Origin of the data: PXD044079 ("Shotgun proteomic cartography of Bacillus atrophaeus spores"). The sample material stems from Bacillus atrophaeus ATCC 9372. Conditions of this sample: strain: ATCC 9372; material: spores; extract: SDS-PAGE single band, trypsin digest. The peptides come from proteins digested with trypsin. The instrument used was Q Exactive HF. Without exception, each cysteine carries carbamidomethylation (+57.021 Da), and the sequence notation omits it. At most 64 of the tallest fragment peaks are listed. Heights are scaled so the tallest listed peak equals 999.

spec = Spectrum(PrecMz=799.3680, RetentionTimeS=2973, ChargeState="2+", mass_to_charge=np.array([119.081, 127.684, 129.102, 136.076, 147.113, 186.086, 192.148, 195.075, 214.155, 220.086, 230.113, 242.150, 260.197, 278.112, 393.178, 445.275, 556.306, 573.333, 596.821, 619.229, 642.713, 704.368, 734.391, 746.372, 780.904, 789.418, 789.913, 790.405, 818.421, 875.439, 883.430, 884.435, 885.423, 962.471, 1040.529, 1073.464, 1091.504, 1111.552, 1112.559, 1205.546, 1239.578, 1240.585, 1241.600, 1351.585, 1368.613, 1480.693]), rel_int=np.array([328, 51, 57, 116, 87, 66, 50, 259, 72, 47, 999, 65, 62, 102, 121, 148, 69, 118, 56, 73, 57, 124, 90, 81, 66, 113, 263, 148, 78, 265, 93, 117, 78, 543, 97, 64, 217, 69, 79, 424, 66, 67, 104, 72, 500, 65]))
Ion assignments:
147.113,y1
260.197,y2
445.275,y4
573.333,y5
704.368,y6
818.421,y7
875.439,y8
962.471,y9
1091.504,y10
1205.546,y11
1368.613,y12
230.113,b2
393.178,b3
129.102,y1-H2O
556.306,y5-NH3
1351.585,y12-NH3
619.229,b5-NH3
186.086,NA internal
278.112,YN internal
136.076,imm(Y)
Best candidate: TQYNESGNMQNALK
Estimated confidence: 99%
PTMs: none | Molecular formula: C65H104N20O25S | Precursor error: +0.8 ppm | Bonds covered: 11 of 13 | From protein: Carboxymuconolactone decarboxylase-like domain-containing protein (BATR1942_14280, A0ABN3ZCR2) | Position in protein: 2-15